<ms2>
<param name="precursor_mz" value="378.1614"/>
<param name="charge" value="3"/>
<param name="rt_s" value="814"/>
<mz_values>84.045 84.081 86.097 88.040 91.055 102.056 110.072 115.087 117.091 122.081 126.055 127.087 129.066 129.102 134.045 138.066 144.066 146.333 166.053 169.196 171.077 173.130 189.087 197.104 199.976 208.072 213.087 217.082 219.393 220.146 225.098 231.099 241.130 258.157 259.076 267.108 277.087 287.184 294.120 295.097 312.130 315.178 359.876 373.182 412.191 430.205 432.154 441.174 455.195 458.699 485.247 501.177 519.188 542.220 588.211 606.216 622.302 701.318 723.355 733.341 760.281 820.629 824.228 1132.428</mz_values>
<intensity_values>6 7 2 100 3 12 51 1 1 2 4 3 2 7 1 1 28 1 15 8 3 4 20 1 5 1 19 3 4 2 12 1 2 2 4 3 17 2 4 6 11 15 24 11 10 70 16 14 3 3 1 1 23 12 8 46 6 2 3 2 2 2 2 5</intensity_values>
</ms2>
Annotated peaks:
- 166.053: y1
- 295.097: y2
- 432.154: y3
- 519.188: y4
- 606.216: y5
- 760.281: y7
- 458.699: y8 2+
- 217.082: b2
- 373.182: b3
- 430.205: b4
- 701.318: b7
- 231.099: y2-CH4SO
- 277.087: y2-H2O
- 501.177: y4-H2O
- 542.220: y5-CH4SO
- 588.211: y5-H2O
- 412.191: b4-H2O
- 88.040: a1
- 189.087: a2
- 197.104: internal SH-CO
- 225.098: internal SH
- 258.157: internal TR
- 267.108: internal HE
- 294.120: internal SSH-H2O
- 312.130: internal SSH
- 315.178: internal TRG
- 441.174: internal SSHE
- 84.045: imm E-H2O
- 102.056: imm E
- 110.072: imm H
Likeliest peptide: DTRGPSSHEM[Oxidation]
Probability correct: 99%
Chemical formula: C43H69N15O19S
Share of listed intensity explained: 75%
Backbone bonds with an ion: 8 of 9
Protein's organism: Homo sapiens
Order not fixed by the main ion series: D1-T2

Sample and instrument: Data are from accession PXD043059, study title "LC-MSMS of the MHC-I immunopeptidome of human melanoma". Sample: Homo sapiens. Prep note: protease digestion skipped. The instrument used was orbitrap.